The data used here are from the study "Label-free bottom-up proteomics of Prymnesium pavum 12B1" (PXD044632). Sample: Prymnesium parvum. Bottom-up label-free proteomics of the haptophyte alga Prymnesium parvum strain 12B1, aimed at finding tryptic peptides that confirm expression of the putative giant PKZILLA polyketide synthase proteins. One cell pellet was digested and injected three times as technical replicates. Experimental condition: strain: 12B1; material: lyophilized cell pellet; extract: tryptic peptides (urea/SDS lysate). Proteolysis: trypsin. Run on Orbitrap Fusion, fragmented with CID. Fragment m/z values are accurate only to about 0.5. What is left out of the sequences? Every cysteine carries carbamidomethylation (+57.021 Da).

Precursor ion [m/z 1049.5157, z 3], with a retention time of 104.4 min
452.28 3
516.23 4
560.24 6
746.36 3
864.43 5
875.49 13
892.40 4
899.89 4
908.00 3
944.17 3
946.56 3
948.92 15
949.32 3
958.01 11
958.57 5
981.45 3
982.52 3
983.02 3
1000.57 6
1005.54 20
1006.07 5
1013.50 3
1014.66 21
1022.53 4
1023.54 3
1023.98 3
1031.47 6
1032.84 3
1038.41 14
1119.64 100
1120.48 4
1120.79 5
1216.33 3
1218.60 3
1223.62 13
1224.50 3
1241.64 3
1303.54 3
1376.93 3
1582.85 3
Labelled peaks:
ion	m/z
y11++	560.24
y8	864.43
b17-H2O++	948.92
b17++	958.01
y10-NH3 or b18-H2O++	1005.54
b18++	1014.66
y10	1022.53
y10 13C	1023.54
y11	1119.64
y11 13C	1120.48
y24++	1303.54
b26++	1376.93
First choice: IAVEQGIDDEVTREEETLPSANGNALTFK
Estimated probability: 90%
Precursor mass error: -5.2 ppm | Intensity explained: 60% | Backbone bonds with an ion: 6 of 28 | Source protein: ribonuclease H (AB1Y20_023563, A0AB34JGM7) | Species: Prymnesium parvum | Precursor neutral mass: 3145.525 Da | Order not fixed by the main ion series: I1-Q5, G6-T17, S20-A21, N22-L26, T27-K29